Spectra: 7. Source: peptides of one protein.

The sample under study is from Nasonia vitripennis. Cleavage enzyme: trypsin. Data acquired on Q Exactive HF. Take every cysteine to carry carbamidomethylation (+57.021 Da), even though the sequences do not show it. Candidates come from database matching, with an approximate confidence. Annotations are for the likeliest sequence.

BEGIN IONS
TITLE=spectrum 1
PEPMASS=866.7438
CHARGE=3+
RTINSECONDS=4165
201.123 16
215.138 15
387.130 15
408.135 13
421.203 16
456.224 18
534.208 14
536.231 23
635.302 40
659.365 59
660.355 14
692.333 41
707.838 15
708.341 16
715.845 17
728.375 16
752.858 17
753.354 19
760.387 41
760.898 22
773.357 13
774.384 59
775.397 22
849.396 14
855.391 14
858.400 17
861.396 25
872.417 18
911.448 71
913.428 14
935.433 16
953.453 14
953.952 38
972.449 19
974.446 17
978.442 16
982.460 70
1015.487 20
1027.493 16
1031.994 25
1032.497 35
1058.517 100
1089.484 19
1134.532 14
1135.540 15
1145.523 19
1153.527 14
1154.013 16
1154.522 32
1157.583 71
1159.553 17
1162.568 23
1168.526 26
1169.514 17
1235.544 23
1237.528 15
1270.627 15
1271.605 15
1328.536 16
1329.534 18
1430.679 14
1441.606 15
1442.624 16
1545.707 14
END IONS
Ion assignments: 1058.52 y8; 911.45 y7; 1157.58 y9; 982.46 y16++; 659.37 y5; 774.38 y6; 692.33 b6; 635.30 b5; 953.95 y15++; 1032.50 y17++ isotope; 1154.52 y19++ isotope; 1168.53 b10; 1031.99 y17++; 536.23 b4; 1235.54 y20++; 1089.48 y18++; 1145.52 y19-NH3++; 872.42 b8-H2O; 456.22 y7++; 1329.53 b11 isotope; 715.85 y11++; 1328.54 b11; 1154.01 y19++; 421.20 b3; 1441.61 b12; 1430.68 y11; 1545.71 y12; 408.14 int(YED); 773.36 y12++
Top candidate: KYEDVGPTYDCIVFHDGQIWR (confident)

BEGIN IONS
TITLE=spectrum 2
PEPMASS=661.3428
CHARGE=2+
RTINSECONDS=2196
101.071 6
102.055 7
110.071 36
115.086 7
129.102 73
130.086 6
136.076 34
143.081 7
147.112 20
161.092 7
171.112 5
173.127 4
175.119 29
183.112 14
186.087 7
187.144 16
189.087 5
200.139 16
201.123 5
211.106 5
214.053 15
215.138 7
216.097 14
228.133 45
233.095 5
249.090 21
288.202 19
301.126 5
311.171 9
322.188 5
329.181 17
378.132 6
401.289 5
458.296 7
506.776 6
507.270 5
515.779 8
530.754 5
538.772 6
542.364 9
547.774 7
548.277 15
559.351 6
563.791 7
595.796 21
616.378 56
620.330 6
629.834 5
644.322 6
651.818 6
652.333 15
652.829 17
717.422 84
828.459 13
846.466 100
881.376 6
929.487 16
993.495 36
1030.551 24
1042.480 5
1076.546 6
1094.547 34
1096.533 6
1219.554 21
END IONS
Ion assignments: 846.47 y8; 717.42 y7; 616.38 y6; 228.13 b2; 993.50 y9; 1094.55 y10; 175.12 y1; 1030.55 y10-CH4SO; 595.80 y11-H2O++; 249.09 int(TM[+15.9949]); 288.20 y2; 329.18 b3; 652.83 precursor-NH3++; 200.14 a2; 652.33 precursor-H2O++; 216.10 int(NT); 828.46 y8-H2O; 311.17 b3-H2O; 515.78 y10-CH4SO++; 547.77 y10++; 102.06 Imm-E; 538.77 y10-H2O++; 559.35 y5; 378.13 int(TM[+15.9949]E); 1076.55 y10-H2O; 211.11 b2-NH3; 401.29 y3
Top candidate: INTM[+15.9949]ETGSAIIR (confident)

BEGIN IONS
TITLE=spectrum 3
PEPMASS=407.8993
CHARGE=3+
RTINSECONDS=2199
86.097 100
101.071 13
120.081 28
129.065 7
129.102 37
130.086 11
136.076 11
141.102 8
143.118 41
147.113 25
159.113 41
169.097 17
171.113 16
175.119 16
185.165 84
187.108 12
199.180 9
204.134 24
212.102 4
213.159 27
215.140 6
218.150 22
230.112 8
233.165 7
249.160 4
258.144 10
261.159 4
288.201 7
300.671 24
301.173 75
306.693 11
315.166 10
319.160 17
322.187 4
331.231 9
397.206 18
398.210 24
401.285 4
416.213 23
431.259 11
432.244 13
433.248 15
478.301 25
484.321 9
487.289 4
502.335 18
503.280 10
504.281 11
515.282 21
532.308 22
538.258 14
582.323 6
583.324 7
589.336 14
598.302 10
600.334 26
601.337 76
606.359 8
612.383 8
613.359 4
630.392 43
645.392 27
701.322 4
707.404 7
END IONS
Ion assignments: 86.10 Imm-L/I; 129.10 y1-H2O; 120.08 Imm-F; 147.11 y1; 478.30 y4; 398.21 b4-H2O; 416.21 b4; 218.15 y2; 515.28 b5; 589.34 y5-NH3; 432.24 y8++; 101.07 Imm-Q; 130.09 y1-NH3; 258.14 b2; 331.23 y3; 606.36 y5; 707.40 y6; 322.19 y9+++; 487.29 a5
Top candidate: KETGVTQFLAK (confident)

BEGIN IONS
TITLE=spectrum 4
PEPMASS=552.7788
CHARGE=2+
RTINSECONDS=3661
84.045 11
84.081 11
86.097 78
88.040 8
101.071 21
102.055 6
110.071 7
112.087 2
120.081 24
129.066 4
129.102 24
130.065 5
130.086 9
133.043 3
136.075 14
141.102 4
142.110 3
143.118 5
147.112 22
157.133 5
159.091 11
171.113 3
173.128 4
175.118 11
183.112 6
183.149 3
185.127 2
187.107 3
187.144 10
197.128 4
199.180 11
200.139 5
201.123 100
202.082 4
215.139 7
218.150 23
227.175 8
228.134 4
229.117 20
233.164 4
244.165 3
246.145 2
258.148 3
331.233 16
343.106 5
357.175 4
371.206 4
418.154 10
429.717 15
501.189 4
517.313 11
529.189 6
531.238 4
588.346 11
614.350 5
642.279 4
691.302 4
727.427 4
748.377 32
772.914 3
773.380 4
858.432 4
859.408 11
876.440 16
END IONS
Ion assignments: 201.12 a2; 86.10 Imm-L/I; 748.38 y6; 129.10 y1-H2O; 218.15 y2; 147.11 y1; 101.07 Imm-Q; 229.12 b2; 876.44 y7; 331.23 y3; 517.31 y4; 859.41 y7-NH3; 84.08 Imm-K-NH3; 159.09 Imm-W; 84.05 Imm-Q-NH3; 588.35 y5; 418.15 int(CAW); 130.09 y1-NH3; 88.04 a1; 157.13 int(LA-CO); 200.14 y2-H2O; 531.24 int(CAWL); 357.18 b3; 371.21 int(AWL); 133.04 Imm-C(cam); 185.13 int(LA)
Top candidate: DLQCAWLAK (confident)

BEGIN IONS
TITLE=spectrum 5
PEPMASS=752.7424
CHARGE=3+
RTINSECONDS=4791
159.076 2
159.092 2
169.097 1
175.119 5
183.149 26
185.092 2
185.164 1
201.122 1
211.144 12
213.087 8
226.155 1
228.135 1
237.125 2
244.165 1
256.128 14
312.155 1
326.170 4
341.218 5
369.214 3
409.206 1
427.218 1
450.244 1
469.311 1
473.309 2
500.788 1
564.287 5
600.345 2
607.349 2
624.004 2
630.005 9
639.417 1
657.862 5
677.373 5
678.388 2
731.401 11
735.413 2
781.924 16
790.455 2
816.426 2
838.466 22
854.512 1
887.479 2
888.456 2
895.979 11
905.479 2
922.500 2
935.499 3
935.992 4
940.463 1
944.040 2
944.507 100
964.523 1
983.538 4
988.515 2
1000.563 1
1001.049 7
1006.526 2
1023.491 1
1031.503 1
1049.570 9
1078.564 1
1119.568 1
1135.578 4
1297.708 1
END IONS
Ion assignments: 944.51 y16++; 183.15 int(PL-CO); 838.47 y14++; 781.92 y13++; 256.13 b3; 211.14 int(PL); 731.40 y12++; 895.98 y15++; 1049.57 y18++; 213.09 int(PD); 1001.05 y17++; 175.12 y1; 341.22 a4; 657.86 y11++; 983.54 y8-NH3; 326.17 int(LPD); 935.99 y16-NH3++; 369.21 b4; 935.50 y16-H2O++; 159.08 b2; 185.09 int(PD-CO); 600.35 y5; 607.35 y10++; 1297.71 y11-NH3; 427.22 int(PDLT); 228.14 a3; 169.10 int(AP); 500.79 y8++; 1000.56 y8
Top candidate: SAPLPDLTFTNVPFRPNTIR (confident)

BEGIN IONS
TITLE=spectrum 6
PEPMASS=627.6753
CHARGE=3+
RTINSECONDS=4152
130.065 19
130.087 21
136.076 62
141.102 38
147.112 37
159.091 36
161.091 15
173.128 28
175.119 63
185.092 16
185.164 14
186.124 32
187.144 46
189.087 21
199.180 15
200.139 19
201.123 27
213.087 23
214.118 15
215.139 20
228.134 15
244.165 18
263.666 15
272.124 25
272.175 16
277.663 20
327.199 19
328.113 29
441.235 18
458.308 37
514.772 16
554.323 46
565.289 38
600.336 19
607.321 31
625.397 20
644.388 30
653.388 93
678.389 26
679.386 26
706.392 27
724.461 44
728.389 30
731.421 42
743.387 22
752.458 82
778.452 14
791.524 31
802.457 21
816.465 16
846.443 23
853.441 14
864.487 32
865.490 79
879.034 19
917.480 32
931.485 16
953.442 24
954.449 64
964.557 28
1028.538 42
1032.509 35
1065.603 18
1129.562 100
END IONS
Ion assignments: 1129.56 y10; 653.39 b5; 752.46 b6; 175.12 y1; 554.32 b4; 724.46 a6; 731.42 y6; 565.29 y10++; 458.31 y4; 159.09 Imm-W; 1032.51 y9; 917.48 y8; 644.39 y5; 328.11 int(PDD); 802.46 y7; 625.40 a5; 277.66 b4++; 327.20 b5++; 441.24 b3
Top candidate: RHFIVVPDDASWAVLR (confident)

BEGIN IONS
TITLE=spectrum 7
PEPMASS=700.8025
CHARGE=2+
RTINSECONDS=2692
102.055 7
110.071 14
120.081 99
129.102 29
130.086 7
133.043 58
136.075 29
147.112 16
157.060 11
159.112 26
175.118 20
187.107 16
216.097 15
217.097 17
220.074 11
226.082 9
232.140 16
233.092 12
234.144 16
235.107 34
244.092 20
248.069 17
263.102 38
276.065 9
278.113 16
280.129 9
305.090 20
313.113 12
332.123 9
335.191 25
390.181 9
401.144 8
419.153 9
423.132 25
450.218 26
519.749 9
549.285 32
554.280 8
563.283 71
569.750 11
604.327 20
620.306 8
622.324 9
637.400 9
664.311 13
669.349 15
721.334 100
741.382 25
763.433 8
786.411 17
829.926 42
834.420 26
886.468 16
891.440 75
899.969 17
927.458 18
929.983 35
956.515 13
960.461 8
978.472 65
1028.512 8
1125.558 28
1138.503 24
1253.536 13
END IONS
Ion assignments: 721.33 y7; 120.08 Imm-F; 891.44 y9; 978.47 y10; 133.04 Imm-C(cam); 263.10 b2; 235.11 a2; 549.29 y5; 129.10 y1-H2O; 450.22 y4; 834.42 y8; 335.19 y3; 423.13 b3; 1138.50 y11; 305.09 int(CSG); 248.07 int(CS); 234.14 y2; 147.11 y1; 664.31 y6; 1253.54 y12; 220.07 int(CS-CO); 569.75 y11++; 276.07 int(DC); 960.46 y10-H2O; 130.09 y1-NH3
Top candidate: FDCSGLGDVDTSK (confident)

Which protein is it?
Tripeptidyl-peptidase 2 (100122357, A0A7M7IQV3).

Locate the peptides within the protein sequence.
KETGVTQFLAK (19-29), FDCSGLGDVDTSK (68-80), KYEDVGPTYDCIVFHDGQIWR (188-208), INTMETGSAIIR (302-313), SAPLPDLTFTNVPFRPNTIR (650-669), RHFIVVPDDASWAVLR (670-685), DLQCAWLAK (1039-1047).

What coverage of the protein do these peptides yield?
8% of the sequence (102 out of 1272 residues).